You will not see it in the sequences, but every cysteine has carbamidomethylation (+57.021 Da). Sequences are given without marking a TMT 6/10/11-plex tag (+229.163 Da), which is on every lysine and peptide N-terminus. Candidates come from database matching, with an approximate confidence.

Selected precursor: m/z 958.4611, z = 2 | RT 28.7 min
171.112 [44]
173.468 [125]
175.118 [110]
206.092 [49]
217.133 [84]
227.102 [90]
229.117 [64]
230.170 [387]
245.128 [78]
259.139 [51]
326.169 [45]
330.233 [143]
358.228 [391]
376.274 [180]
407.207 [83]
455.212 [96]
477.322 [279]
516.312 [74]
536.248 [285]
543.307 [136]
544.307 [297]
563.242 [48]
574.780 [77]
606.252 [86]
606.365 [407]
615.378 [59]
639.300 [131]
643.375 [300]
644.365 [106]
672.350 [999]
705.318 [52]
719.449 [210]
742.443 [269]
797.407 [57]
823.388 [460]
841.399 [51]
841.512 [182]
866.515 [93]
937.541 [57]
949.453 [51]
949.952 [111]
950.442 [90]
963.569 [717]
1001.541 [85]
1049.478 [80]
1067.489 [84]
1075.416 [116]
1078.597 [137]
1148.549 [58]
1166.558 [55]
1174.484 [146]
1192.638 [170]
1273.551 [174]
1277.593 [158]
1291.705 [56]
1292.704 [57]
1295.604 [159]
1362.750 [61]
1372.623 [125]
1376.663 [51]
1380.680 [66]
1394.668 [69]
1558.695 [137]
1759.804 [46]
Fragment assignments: y1 (175.118), y3 (407.207), y4 (536.248), y8 (1075.416), y9 (1174.484), y10 (1273.551), y11 (1372.623), y12 (1558.695), b1 (358.228), b2 (544.307), b3 (643.375), b4 (742.443), b5 (841.512), b6 (1001.541), b9 (1380.680), y2-NH3 (259.139), a1 (330.233), a2 (516.312), a3 (615.378), precursor-H2O^2+ (949.453), precursor-NH3^2+ (949.952), whole tag (230.170)
Best hit: QWVVVCYTDEMTR
Confidence: almost certain, 99%
PTMs: only the fixed ones
Calculated mass: 1914.9171 Da
Bonds covered: 9 of 12
From protein: Carboxymuconolactone decarboxylase-like domain-containing protein (CTHT_0050930, G0SD90)
Precursor neutral mass: 1914.908 Da
Order not fixed by the main ion series: Y7-D9, M11-T12

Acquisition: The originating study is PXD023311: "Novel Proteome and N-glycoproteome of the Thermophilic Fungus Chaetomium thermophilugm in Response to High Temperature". Species: Thermochaetoides thermophila. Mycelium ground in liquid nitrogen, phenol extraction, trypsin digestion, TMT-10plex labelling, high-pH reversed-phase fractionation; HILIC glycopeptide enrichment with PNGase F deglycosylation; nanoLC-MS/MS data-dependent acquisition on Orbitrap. Sample conditions: strain: CGMCC 3.17990; material: mycelium; medium: CCM medium; time: 3 days growth; temperature: 30, 50 and 55 °C mixed in one TMT set; fraction: 5. Digested with trypsin. Instrument: Q Exactive Plus, HCD.